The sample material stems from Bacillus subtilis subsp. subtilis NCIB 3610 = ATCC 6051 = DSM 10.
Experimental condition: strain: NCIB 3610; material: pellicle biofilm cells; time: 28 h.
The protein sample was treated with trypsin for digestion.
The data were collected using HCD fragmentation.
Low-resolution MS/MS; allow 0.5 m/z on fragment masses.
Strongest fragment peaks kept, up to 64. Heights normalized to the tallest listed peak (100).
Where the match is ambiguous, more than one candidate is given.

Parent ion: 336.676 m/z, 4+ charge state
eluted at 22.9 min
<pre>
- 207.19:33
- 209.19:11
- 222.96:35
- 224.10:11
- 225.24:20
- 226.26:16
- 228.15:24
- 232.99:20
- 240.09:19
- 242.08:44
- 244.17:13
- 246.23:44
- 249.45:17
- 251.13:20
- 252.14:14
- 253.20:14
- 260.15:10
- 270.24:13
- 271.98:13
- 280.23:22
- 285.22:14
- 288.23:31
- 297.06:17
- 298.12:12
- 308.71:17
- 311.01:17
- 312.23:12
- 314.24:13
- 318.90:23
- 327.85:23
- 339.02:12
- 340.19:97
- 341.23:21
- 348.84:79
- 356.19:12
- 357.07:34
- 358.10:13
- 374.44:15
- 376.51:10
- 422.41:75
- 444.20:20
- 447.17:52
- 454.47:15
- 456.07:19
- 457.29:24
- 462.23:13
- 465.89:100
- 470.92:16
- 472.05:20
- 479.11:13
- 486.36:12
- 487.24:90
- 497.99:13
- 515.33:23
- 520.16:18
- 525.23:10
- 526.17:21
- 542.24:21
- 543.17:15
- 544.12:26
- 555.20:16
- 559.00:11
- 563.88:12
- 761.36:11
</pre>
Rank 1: EANVSFHDRLR - near certain
Modifications: none
Elemental formula: C57H90N20O18
Monoisotopic mass: 1342.6742 Da
Backbone bonds with an ion: 6 of 10
Organism: Bacillus subtilis
Neutral mass: 1342.675 Da
Residues the ladder does not order: E1-N3, H7-D8, L10-R11
Labelled peaks: 242.08 b5-H2O^2, 251.13 b5^2, 288.23 y2, 348.84 y5^2, 422.41 y6^2, 444.20 y3, 465.89 y7^2, 515.33 y8^2